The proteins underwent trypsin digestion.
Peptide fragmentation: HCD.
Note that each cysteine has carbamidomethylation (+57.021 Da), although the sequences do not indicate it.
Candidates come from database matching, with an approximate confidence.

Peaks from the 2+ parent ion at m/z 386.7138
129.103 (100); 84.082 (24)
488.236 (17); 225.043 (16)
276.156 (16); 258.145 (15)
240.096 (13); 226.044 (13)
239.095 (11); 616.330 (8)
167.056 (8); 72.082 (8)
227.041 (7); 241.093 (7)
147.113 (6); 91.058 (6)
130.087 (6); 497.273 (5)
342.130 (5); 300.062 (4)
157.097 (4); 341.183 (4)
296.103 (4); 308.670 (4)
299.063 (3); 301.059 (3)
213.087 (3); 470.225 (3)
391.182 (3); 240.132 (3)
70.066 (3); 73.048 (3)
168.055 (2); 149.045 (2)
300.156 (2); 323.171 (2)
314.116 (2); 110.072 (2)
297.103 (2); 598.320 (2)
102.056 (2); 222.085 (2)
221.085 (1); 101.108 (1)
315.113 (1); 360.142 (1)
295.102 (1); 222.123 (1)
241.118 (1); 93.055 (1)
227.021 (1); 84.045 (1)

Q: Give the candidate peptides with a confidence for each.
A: GVKPDEK (98%)

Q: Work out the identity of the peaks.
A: 129.103 (a2), 84.082 (immonium K-17), 488.236 (y4), 276.156 (y2), 258.145 (y2-18), 616.330 (y5), 72.082 (immonium V), 147.113 (y1), 130.087 (y1-17), 497.273 (b5), 342.130 (PDE internal), 157.097 (b2), 341.183 (KPD internal), 308.670 (y5^2+), 213.087 (PD internal), 470.225 (y4-18), 391.182 (y3), 240.132 (b5-18^2+), 70.066 (immonium P), 300.156 (y5-17^2+), 598.320 (y5-18), 102.056 (immonium E), 101.108 (immonium K), 84.045 (immonium E-18)

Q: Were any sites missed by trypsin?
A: No, none.

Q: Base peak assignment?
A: The peak at m/z 129.103 comes from a2, that is, the first 2 residues (GV), charge 1+, minus CO.

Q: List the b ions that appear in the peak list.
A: b2 and b5.

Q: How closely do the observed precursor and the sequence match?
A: The calculated value is m/z 386.7136, and the resulting error is +0.5 ppm.